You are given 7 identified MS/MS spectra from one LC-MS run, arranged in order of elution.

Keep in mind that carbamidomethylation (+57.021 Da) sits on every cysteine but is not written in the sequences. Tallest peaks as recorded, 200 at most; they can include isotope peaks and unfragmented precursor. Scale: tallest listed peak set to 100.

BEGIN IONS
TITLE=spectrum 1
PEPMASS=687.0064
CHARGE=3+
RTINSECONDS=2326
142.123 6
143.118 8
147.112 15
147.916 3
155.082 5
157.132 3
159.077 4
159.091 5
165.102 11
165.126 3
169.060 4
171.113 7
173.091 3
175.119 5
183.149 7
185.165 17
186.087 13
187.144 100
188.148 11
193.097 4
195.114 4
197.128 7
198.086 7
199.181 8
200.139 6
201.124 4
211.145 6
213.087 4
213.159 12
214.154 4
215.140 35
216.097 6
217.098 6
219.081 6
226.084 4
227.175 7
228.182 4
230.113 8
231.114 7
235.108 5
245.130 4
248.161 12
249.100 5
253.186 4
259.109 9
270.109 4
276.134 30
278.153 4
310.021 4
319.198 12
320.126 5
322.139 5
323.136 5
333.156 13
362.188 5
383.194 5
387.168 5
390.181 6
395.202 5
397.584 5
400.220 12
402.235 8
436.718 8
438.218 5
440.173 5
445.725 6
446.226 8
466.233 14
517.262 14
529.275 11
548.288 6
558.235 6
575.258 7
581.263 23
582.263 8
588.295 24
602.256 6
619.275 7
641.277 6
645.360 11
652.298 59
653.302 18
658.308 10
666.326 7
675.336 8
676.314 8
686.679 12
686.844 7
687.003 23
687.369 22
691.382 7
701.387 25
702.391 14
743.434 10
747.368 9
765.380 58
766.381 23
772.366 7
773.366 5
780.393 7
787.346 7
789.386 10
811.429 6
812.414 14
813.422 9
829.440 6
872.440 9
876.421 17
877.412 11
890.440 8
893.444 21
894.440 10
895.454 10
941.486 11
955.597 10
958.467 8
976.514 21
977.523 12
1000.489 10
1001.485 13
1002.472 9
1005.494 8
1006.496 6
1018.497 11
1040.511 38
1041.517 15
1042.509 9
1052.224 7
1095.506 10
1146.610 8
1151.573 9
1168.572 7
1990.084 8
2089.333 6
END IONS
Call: TIGQFQNTQFQLADM[+15.9949]ATK with an M+1 precursor
P(correct): 0.99
Chemical formula: C89H140N24O30S | Protein match: Acyl-CoA dehydrogenase, C-terminal domain protein (ANACAC_00253, B0M9N1) | Precursor neutral mass: 2057.997 Da (M+1 peak)
Marked peaks:
internal IG-CO	143.12
y1	147.11
internal AT-H2O	155.08
internal IG	171.11
internal AT	173.09
internal GQ	186.09
a2	187.14
a2 13C	188.15
b2-H2O	197.13
internal NT-H2O	198.09
b2	215.14
internal NT	216.10
internal M[+15.9949]A	219.08
internal TQ	230.11
y2	248.16
internal QF	276.13
y3	319.20
internal M[+15.9949]AT	320.13
internal GQF	333.16
y7++	383.19
internal FQN	390.18
b4	400.22
y4-CH4SO	402.24
y8-H2O++	438.22
y4	466.23
y5-CH4SO	517.26
b5-H2O	529.28
y5	581.26
y5 13C	582.26
y6	652.30
y6 13C	653.30
y7-CH4SO	701.39
y7-CH4SO 13C	702.39
y7-H2O	747.37
y7	765.38
y7 13C	766.38
b7-NH3	772.37
b7-NH3 13C	773.37
b7	789.39
y8-CH4SO	829.44
y8-NH3	876.42
b8	890.44
y8	893.44
y8 13C	894.44
y9-CH4SO	976.51
y9-CH4SO 13C	977.52
b9-H2O	1000.49
b9-H2O 13C	1001.49
b9	1018.50
y9	1040.51
y9 13C	1041.52
y10	1168.57

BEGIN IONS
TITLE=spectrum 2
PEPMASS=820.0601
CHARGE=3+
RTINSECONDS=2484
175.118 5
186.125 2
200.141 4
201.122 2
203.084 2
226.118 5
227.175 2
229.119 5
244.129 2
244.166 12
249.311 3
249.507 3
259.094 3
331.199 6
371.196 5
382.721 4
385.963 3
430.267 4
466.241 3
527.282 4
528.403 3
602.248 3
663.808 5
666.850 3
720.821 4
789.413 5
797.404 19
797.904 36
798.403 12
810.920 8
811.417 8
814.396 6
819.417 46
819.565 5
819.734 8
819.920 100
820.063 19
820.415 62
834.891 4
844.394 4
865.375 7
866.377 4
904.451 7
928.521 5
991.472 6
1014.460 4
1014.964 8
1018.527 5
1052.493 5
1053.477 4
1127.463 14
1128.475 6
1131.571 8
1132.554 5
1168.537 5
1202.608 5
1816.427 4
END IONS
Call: FREDTSEFDKANLDLMDVSPK with an M+1 precursor
P(correct): 0.99
Chemical formula: C106H165N27O38S | Protein match: DNA-directed RNA polymerase subunit beta (rpoB, B0MHE5) | Precursor neutral mass: 2457.158 Da (M+1 peak)
Marked peaks:
y2	244.17
y3	331.20
y4	430.27
y5-H2O	527.28
b11++	663.81
b12++	720.82
y7	789.41
b14++	834.89
b7	865.38
b7 13C	866.38
y8	904.45
b17++	1014.46
b17++ 13C	1014.96
b9	1127.46
b9 13C	1128.48
y10	1131.57
y11	1202.61

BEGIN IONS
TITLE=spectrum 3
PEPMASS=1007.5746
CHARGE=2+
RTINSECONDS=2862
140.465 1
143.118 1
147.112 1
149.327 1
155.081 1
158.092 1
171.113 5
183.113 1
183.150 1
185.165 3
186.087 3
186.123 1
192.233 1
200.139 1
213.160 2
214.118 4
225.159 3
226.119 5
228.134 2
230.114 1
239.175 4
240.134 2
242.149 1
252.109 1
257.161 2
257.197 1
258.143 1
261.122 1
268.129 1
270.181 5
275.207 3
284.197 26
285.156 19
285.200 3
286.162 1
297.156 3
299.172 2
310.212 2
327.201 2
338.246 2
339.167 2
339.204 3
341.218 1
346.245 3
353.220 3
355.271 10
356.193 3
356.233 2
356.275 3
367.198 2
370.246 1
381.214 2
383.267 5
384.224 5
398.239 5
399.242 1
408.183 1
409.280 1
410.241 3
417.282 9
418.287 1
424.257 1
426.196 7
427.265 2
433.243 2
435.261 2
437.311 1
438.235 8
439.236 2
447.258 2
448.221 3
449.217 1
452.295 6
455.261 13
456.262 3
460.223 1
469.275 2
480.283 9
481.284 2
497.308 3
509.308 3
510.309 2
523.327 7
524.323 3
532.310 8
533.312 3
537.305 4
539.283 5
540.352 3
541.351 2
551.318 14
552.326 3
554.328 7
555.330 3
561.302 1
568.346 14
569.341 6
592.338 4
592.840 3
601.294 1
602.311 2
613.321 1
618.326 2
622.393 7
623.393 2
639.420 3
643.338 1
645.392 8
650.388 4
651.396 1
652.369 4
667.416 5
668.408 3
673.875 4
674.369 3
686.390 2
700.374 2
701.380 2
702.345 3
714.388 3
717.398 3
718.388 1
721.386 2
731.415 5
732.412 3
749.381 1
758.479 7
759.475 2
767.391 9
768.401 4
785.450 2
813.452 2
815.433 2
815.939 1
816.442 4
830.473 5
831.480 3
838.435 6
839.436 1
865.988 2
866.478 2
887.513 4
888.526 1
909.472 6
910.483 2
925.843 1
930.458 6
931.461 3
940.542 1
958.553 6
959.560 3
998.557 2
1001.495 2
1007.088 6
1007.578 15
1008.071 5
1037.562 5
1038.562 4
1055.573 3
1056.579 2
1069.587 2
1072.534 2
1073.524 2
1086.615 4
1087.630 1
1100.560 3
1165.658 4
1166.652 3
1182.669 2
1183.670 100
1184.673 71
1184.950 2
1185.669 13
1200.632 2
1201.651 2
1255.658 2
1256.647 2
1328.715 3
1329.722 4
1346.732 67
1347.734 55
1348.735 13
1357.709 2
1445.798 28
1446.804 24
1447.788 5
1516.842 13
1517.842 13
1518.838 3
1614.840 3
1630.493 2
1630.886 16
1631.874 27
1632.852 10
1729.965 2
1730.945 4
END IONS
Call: IGLVNAVYPQAELLDAAKK with an M+1 precursor
P(correct): 0.99
Chemical formula: C92H153N23O27 | Protein match: short-chain-enoyl-CoA hydratase (crt, B0M9N3) | Precursor neutral mass: 2013.135 Da (M+1 peak)
Marked peaks:
a2	143.12
y1	147.11
internal NA-CO	158.09
b2	171.11
internal LV-CO	185.17
internal NA	186.09
internal VN-CO	186.12
internal AK	200.14
internal LV	213.16
internal VN	214.12
internal PQ	226.12
y2-H2O	257.20
internal YP	261.12
internal GLV	270.18
y2	275.21
b3	284.20
internal VNA	285.16
b3 13C	285.20
internal VNA 13C	286.16
internal PQA	297.16
internal LVN	327.20
y3	346.25
a4	355.27
a4 13C	356.28
b4	383.27
internal GLVN	384.22
internal LVNA	398.24
internal LVNA 13C	399.24
y4	417.28
y4 13C	418.29
internal PQAE	426.20
internal NAVY	448.22
internal YPQA	460.22
b5-NH3	480.28
b5-NH3 13C	481.28
b5	497.31
y5	532.31
y5 13C	533.31
internal PQAEL	539.28
a6	540.35
a6 13C	541.35
b6-NH3	551.32
b6-NH3 13C	552.33
b6	568.35
y11++	592.34
y11++ 13C	592.84
a7	639.42
y6	645.39
b7-NH3	650.39
b7-NH3 13C	651.40
internal PQAELL	652.37
b7	667.42
y12++	673.88
y7	758.48
y7 13C	759.48
b8-NH3	813.45
b8	830.47
b8 13C	831.48
y8	887.51
y9-H2O	940.54
y9	958.55
y9 13C	959.56
precursor-NH3++	998.56
y10-NH3	1069.59
y10	1086.62
y11-H2O	1165.66
y11-H2O 13C	1166.65
y11	1183.67
y11 13C	1184.67
y11 13C2	1185.67
b12	1255.66
y12-H2O	1328.72
y12-H2O 13C	1329.72
y12	1346.73
y12 13C	1347.73
y12 13C2	1348.74
y13	1445.80
y13 13C	1446.80
y14	1516.84
y14 13C	1517.84
y14 13C2	1518.84
y15	1630.89
y16	1729.97

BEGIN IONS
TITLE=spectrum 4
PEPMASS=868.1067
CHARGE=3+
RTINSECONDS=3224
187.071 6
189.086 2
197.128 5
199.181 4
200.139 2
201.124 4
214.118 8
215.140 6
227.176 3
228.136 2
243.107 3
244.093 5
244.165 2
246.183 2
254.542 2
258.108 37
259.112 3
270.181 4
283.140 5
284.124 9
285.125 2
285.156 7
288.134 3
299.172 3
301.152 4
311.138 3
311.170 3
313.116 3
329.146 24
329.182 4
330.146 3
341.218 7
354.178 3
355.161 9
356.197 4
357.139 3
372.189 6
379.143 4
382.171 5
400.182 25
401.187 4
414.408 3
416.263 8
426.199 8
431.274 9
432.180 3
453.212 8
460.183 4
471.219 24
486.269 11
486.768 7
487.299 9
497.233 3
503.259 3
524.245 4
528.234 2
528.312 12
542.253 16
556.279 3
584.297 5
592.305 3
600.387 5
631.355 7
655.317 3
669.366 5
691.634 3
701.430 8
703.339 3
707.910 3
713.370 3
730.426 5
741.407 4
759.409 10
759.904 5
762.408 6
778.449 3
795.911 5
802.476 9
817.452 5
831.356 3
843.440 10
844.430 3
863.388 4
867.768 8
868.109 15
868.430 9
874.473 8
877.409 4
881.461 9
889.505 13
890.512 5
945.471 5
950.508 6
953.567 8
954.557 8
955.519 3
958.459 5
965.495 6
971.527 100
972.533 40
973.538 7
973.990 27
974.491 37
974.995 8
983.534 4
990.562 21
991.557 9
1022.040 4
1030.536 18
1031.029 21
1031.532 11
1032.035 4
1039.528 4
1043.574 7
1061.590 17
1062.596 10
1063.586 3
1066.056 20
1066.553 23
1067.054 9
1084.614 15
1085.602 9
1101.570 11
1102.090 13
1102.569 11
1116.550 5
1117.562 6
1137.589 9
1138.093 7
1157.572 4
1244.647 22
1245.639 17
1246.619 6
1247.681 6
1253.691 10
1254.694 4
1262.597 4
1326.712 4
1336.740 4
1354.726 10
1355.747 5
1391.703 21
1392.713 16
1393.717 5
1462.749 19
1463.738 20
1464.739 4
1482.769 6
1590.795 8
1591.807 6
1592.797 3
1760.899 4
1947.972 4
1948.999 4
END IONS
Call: AADAAAAIGEGLQAFCIPGSVAEQRK with an M+1 precursor
P(correct): 0.99
Chemical formula: C111H181N33O37S | Protein match: GGGtGRT protein (ANACAC_01373, B0MCT1) | Precursor neutral mass: 2601.298 Da (M+1 peak)
Marked peaks:
internal AD	187.07
internal AAA	214.12
internal GEG	244.09
b3	258.11
b3 13C	259.11
internal AAAA	285.16
internal GLQ	299.17
a4	301.15
b4-H2O	311.14
b4	329.15
b4 13C	330.15
a5	372.19
internal AFC	379.14
b5-H2O	382.17
b5	400.18
b5 13C	401.19
y3	431.27
b6-H2O	453.21
b6	471.22
y9++	486.27
y9++ 13C	486.77
b7-H2O	524.25
b7	542.25
y5	631.36
y6	730.43
y14++	795.91
y7	817.45
y15-H2O++	843.44
y8	874.47
y17++	945.47
y18-NH3++	965.50
y9	971.53
y9 13C	972.53
y9 13C2	973.54
y18++	973.99
y18++ 13C	974.49
y18++ 13C2	975.00
y19-NH3++	1022.04
y19++	1030.54
y19++ 13C	1031.03
y19++ 13C2	1031.53
y19++ 13C3	1032.04
y20++	1066.06
y20++ 13C	1066.55
y20++ 13C2	1067.05
y10	1084.61
y21++	1101.57
y11	1244.65
y12	1391.70
y12 13C	1392.71
y12 13C2	1393.72
y13	1462.75
y14	1590.80
y14 13C	1591.81
y14 13C2	1592.80
y16	1760.90

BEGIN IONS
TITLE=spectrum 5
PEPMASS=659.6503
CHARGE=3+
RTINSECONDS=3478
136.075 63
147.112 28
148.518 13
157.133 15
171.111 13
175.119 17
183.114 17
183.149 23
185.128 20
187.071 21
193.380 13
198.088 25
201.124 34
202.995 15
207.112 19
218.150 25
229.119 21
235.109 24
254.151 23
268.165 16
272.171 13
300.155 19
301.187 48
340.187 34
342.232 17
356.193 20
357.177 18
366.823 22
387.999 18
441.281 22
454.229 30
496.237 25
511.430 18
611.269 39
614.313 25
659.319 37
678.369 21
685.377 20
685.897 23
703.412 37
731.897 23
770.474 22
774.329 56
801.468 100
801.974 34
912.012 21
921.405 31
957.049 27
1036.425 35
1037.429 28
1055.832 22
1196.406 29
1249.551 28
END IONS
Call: ASGVGEILAAADFYDYDAK with an M+1 precursor
P(correct): 0.99
Chemical formula: C89H130N20O31 | Protein match: D-alanine--D-alanine ligase (ddl, B0MEK8) | Precursor neutral mass: 1975.929 Da (M+1 peak)
Marked peaks:
imm Y	136.08
y1	147.11
b3-H2O	198.09
y2-NH3	201.12
y2	218.15
internal GEI	300.16
y4	496.24
y5	611.27
b7	614.31
y6	774.33
y7	921.41
y8	1036.43
y8 13C	1037.43
y11	1249.55

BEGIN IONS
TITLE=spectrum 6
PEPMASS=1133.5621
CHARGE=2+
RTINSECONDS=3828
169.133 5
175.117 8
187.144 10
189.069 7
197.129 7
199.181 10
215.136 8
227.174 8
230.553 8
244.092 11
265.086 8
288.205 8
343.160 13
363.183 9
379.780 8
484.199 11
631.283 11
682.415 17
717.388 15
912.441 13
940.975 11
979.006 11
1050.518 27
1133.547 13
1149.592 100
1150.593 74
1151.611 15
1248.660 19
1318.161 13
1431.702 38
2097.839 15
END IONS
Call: GMVDLDDGTLVPYPVIFEER with an M+1 precursor
P(correct): 0.90
Chemical formula: C102H157N23O33S | Protein match: Glycerol-3-phosphate dehydrogenase (ANACAC_02734, B0MGL6) | Precursor neutral mass: 2265.110 Da (M+1 peak)
Marked peaks:
y1	175.12
b2	189.07
y9	1149.59
y9 13C	1150.59
y10	1248.66

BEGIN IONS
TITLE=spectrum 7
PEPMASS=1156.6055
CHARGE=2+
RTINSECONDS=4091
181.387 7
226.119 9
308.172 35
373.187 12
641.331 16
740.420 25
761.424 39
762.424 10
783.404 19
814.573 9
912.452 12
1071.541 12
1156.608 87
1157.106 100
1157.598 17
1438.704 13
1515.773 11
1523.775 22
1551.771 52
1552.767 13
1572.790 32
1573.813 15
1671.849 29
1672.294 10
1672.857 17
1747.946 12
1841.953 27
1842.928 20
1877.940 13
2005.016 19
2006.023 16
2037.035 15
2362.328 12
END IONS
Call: VAHYGLVGDLYEVIPQFIEK with a sodium ion in place of a proton (+21.982 Da); the site is not settled
P(correct): 0.90
Protein match: Electron transfer flavoprotein FAD-binding domain protein (etfA, B0MCR0) | Precursor neutral mass: 2311.196 Da
Marked peaks:
internal PQ	226.12
b3	308.17
internal PQF	373.19
b6	641.33
b7	740.42
y6	761.42
y6 13C	762.42
b9	912.45
y18++	1071.54
b13	1438.70
y12	1515.77
a14	1523.78
b14	1551.77
b14 13C	1552.77
y13	1572.79
y14	1671.85
y14 13C	1672.86
y16	1841.95
y17	2005.02
y17 13C	2006.02
b18	2037.04

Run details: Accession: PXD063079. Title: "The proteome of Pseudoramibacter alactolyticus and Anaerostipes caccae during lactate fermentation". Species listed for the study: Anaerostipes caccae and Pseudoramibacter alactolyticus. Sample details: material: cells; time: mid-exponential phase. Enzyme: trypsin. The instrument was Q Exactive, and the fragmentation method was HCD.